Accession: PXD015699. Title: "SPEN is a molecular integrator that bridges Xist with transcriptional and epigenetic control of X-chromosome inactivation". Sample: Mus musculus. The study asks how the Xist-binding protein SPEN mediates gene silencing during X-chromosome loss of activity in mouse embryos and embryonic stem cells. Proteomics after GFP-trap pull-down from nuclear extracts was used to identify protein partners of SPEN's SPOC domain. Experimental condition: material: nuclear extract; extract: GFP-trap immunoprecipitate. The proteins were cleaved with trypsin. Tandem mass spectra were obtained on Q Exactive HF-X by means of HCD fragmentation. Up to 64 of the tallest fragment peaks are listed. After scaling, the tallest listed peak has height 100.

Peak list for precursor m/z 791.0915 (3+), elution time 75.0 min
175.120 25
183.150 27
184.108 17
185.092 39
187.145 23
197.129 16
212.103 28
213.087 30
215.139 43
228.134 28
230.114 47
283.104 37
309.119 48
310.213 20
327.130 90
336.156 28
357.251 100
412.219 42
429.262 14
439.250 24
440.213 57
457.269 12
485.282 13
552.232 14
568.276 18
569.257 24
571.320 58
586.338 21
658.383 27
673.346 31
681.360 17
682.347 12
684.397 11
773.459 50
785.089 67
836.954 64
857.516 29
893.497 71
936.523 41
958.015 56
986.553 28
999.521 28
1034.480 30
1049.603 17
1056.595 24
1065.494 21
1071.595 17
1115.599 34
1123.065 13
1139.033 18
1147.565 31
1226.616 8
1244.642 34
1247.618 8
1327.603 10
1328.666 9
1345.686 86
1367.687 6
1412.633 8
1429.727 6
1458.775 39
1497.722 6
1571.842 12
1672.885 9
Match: QTNLELTLLTEEEKAATEPLK 0.99
PTMs: none; Precursor error: -0.1 ppm; Explained intensity: 62%; Bond coverage: 13 of 20; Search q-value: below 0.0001; From protein: SKA complex subunit 2 (Ska2, Q9CR46); Measured neutral mass: 2370.253 Da
Ions assigned: 357.251 is y3, 327.130 is b3-NH3, 1345.686 is y12, 893.497 is y16²⁺, 785.089 is parent-H2O³⁺, 836.954 is y15²⁺, 440.213 is b4-NH3, 958.015 is y17²⁺, 230.114 is b2, 215.139 is internal LT, 1458.775 is y13, 1244.642 is y11, 1115.599 is y10, 673.346 is y12²⁺, 213.087 is b2-NH3, 857.516 is y8, 228.134 is internal NL, 212.103 is b2-H2O, 986.553 is y9, 658.383 is y6, 569.257 is b5-NH3, 187.145 is internal LT-CO, 568.276 is b5-H2O, 681.360 is b6-H2O, 1071.595 is y19²⁺, 197.129 is internal LT-H2O, 429.262 is y8²⁺, 457.269 is internal LELT, 1571.842 is y14, 682.347 is b6-NH3, 1672.885 is y15, 1328.666 is y12-NH3, 1226.616 is y11-H2O, 1367.687 is b12-H2O, 1497.722 is b13-NH3